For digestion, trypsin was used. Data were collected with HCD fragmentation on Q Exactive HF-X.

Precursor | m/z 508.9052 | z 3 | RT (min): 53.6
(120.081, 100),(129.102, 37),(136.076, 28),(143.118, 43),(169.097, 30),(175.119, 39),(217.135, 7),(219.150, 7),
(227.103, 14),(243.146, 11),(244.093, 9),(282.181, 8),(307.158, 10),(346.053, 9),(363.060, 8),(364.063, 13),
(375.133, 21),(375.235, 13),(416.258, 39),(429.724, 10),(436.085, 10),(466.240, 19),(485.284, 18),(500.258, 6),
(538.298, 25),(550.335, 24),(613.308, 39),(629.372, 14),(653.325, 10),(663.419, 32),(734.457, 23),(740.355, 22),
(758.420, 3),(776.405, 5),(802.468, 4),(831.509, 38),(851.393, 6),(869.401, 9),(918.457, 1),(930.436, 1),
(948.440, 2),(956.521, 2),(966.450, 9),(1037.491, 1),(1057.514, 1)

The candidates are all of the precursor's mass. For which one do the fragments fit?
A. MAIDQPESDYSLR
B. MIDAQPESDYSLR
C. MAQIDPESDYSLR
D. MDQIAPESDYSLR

MDQIAPESDYSLR (D).

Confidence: 99%
Fragment ions: y(1) at 175.12; y(3) at 375.24; y(4) at 538.30; y(5) at 653.33; y(6) at 740.36; y(7) at 869.40; y(8) at 966.45; y(9) at 1037.49; b(3) at 375.13; y(7)-H2O at 851.39; y(8)-H2O at 948.44; IAP internal at 282.18; Y immonium at 136.08